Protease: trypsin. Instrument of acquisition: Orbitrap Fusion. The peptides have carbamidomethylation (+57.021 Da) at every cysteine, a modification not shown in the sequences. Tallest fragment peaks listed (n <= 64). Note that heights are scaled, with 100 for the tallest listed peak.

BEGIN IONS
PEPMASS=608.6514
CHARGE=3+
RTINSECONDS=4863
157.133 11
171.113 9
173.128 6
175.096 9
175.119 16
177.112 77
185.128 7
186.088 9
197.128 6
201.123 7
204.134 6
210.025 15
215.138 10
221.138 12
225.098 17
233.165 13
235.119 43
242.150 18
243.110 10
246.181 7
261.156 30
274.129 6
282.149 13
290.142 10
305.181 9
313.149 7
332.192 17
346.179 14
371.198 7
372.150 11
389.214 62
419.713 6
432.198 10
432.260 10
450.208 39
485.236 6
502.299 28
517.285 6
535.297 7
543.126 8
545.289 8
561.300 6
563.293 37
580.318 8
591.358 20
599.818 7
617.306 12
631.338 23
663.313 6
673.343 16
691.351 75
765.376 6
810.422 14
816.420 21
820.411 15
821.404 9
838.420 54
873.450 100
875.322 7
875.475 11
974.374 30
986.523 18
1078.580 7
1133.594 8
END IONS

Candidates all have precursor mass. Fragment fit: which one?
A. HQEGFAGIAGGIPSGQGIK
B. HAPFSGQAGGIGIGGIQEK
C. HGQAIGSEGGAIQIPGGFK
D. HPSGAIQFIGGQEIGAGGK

Chosen: D (HPSGAIQFIGGQEIGAGGK). The b and y ions that match come to 1 for A, 1 for B, 0 for C and 18 for D.

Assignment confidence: confident
Fragment ions:
157.13 int(AI-CO)
171.11 int(IG)
185.13 int(AI)
186.09 int(GQ)
204.13 y2
235.12 b2
242.15 int(IQ)
243.11 int(GGQ)
261.16 y3
282.15 b6^2
313.15 int(PSGA)
332.19 y4
346.18 b7^2
371.20 y8-H2O^2
372.15 int(GGQE)
389.21 y5
419.71 b8^2
432.20 b5-H2O
450.21 b5
502.30 y6
535.30 a6
563.29 b6
631.34 y7
673.34 b7-H2O
691.35 b7
810.42 a8
816.42 y9
820.41 b8-H2O
838.42 b8
873.45 y10
986.52 y11
1133.59 y12